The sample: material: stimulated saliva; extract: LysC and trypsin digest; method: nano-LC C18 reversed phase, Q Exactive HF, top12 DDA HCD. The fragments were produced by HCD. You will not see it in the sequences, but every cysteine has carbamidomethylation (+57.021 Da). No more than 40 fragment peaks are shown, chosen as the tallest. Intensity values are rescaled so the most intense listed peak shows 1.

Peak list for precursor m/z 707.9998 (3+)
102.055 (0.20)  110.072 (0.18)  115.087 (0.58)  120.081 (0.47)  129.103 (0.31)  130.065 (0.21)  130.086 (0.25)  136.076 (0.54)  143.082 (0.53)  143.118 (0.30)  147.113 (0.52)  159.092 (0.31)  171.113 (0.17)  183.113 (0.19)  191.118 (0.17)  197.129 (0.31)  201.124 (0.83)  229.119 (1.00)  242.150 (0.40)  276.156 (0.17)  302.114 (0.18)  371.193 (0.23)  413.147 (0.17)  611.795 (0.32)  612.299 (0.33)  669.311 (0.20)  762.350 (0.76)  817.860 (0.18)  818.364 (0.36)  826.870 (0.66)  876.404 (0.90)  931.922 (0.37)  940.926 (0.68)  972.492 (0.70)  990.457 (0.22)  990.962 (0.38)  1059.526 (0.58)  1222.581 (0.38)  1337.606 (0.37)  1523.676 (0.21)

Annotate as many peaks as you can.
147.113: y1
276.156: y2
972.492: y7
1059.526: y8
1222.581: y9
611.795: y9++
1337.606: y10
669.311: y10++
762.350: y11++
826.870: y12++
876.404: y13++
940.926: y14++
990.457: y15++
143.082: b2
242.150: b3
371.193: b4
129.103: y1-H2O
130.086: y1-NH3
817.860: y12-H2O++
818.364: y12-NH3++
931.922: y14-H2O++
115.087: a2
143.118: int AV-CO
171.113: int AV
201.124: int VE-CO
229.119: int VE
302.114: int WD
102.055: Imm-E
136.076: Imm-Y
159.092: Imm-W
612.299: y9++ isotope
990.962: y15++ isotope

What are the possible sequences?
AAVEVEWDYSPQREWEK
Reliability: almost certain

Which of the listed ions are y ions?
y1, y2, y7, y8, y9, y10, y11, y12, y13, y14 and y15.